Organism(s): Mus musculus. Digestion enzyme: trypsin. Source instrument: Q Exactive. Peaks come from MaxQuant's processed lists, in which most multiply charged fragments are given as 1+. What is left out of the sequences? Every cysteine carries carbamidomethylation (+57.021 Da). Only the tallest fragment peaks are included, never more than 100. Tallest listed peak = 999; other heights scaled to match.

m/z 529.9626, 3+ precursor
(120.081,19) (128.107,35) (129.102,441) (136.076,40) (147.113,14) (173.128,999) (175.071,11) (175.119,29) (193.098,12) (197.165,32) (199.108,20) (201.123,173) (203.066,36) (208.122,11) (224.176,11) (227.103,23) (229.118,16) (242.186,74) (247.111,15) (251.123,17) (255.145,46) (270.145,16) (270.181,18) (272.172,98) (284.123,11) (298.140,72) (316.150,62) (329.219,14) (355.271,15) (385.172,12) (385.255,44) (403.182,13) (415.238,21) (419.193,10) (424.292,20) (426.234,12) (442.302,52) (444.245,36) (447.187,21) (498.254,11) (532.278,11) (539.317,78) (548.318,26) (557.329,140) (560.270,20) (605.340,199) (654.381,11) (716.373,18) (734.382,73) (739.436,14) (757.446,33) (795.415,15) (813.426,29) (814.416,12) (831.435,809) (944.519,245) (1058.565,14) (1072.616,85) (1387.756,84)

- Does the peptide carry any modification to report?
  None.

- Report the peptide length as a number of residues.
  Residue count: 14.

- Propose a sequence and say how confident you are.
  SLDSLKLPEGYIPR
Assignment confidence: 0.99

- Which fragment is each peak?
  136.076 -> Imm-Y, 173.128 -> a2+, 175.071 -> internal-DS-CO, 175.119 -> y1+, 199.108 -> internal-PE-CO, 201.123 -> b2+, 203.066 -> internal-DS, 227.103 -> internal-PE, 229.118 -> internal-LD, 242.186 -> internal-LK, 255.145 -> y2-NH3+, 272.172 -> y2+, 284.123 -> internal-PEG, 298.140 -> b3-H2O+, 316.150 -> b3+, 329.219 -> internal-SLK, 355.271 -> internal-LKL, 385.172 -> b4-H2O+, 385.255 -> y3+, 403.182 -> b4+, 442.302 -> internal-SLKL, 444.245 -> internal-DSLK, 447.187 -> internal-PEGY, 498.254 -> b5-H2O+, 548.318 -> y4+, 560.270 -> internal-PEGYI, 605.340 -> y5+, 716.373 -> y6-H2O+, 734.382 -> y6+, 739.436 -> b7-H2O+, 757.446 -> b7+, 813.426 -> y7-H2O+, 814.416 -> y7-NH3+, 831.435 -> y7+, 944.519 -> y8+, 1072.616 -> y9+, 1387.756 -> y12+

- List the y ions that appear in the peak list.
  y1, y2, y3, y4, y5, y6, y7, y8, y9 and y12.

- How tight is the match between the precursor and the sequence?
  The computed m/z is 529.9629; the error is therefore -0.5 ppm.

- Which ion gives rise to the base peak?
  The ion at m/z 173.128 is a2+, corresponding to the first 2 residues (SL), charge 1+, minus CO.